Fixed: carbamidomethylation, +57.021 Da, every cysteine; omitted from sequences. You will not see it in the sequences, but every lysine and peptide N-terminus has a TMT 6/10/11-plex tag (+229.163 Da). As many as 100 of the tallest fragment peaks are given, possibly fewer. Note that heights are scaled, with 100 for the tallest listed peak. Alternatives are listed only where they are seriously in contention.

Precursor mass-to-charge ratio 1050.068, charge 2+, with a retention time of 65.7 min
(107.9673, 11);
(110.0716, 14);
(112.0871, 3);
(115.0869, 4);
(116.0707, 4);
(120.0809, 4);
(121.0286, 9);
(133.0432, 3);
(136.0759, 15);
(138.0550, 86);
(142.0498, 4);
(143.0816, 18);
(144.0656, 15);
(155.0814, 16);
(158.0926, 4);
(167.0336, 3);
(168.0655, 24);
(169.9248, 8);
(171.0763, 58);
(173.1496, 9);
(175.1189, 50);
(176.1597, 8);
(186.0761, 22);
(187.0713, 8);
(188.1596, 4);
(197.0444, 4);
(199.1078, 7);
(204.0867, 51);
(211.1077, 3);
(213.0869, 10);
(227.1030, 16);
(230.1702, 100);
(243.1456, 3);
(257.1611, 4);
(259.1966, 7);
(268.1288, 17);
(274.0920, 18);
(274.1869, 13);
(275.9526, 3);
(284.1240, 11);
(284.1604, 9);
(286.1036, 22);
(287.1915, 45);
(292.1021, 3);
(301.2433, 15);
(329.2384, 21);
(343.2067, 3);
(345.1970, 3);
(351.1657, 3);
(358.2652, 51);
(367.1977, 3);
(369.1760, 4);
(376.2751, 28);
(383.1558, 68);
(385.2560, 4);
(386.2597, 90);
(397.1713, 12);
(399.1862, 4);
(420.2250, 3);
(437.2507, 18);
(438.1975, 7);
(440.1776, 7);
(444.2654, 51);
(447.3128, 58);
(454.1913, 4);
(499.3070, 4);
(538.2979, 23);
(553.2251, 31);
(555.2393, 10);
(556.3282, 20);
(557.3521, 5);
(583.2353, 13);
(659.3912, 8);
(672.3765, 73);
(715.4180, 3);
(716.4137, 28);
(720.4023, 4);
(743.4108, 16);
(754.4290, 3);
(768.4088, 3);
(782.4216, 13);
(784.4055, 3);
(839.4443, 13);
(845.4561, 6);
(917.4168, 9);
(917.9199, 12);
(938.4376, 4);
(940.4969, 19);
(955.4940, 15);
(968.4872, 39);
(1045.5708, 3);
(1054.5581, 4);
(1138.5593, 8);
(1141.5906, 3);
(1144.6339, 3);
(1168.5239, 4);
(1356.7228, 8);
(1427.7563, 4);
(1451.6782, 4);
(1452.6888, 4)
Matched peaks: y1+ (376.2751), y2+ (447.3128), y4+ (659.3912), y5+ (716.4137), y6+ (845.4561), y8+ (1045.5708), y9+ (1144.6339), y11+ (1356.7228), y12+ (1427.7563), b1+ (329.2384), b2+ (444.2654), b3+ (557.3521), b4+ (672.3765), b5+ (743.4108), b7+ (955.4940), b8+ (1054.5581), b9+ (1141.5906), y1-H2O+ (358.2652), a1+ (301.2433), a5+ (715.4180), internal-DAP (284.1240), internal-PDVS (399.1862), whole tag (230.1702)
Peptide: VDIDAPDVSIEGPDAK
Assignment confidence: 0.99
Mods: only the fixed ones; Elemental formula: C86[13C]8H153N19[15N]2O32; Explained intensity: 32%; Backbone bonds with an ion: 13 of 15; Taxon: Homo sapiens; Residues whose order the peaks leave open: P6-D7, P13-D14

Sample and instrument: The sample analysed here came from Homo sapiens. Experimental condition: run type: fraction series; material: corneal stroma tissue (surgical lenticule); clinical group: myopia; tmt channels: low myopia (3 pools) and high myopia (3 pools); fraction: fraction 2. The protease here was trypsin. Peptides were fragmented with HCD and the spectra were recorded on Q Exactive.